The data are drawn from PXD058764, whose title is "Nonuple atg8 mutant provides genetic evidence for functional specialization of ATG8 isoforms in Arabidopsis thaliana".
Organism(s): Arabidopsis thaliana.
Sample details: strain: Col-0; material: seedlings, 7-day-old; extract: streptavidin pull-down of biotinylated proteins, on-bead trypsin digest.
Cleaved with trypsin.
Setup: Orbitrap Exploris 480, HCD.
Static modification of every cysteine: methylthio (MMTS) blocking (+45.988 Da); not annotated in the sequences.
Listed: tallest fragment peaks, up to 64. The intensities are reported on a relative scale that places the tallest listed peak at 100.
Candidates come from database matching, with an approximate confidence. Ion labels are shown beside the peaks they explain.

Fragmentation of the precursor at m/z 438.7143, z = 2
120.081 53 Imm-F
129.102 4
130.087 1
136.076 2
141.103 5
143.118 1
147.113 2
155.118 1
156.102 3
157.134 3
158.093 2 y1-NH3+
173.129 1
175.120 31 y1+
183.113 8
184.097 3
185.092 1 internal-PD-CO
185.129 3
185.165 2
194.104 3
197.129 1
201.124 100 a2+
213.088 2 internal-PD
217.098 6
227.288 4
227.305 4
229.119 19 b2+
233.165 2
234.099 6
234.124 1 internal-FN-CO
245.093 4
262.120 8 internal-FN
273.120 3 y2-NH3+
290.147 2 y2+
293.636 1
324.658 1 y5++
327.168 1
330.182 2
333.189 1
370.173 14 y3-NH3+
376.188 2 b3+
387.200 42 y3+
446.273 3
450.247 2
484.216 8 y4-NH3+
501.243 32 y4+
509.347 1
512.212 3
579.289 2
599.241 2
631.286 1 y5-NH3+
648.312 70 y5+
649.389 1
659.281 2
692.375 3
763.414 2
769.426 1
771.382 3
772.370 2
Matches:
#1 DLFNPDR (almost certain, 99%)
Mods: none
Elemental formula: C38H57N11O13
Matched intensity: 80%
Backbone bonds with an ion: 5 of 6
Order not shown by the fragments: D1-L2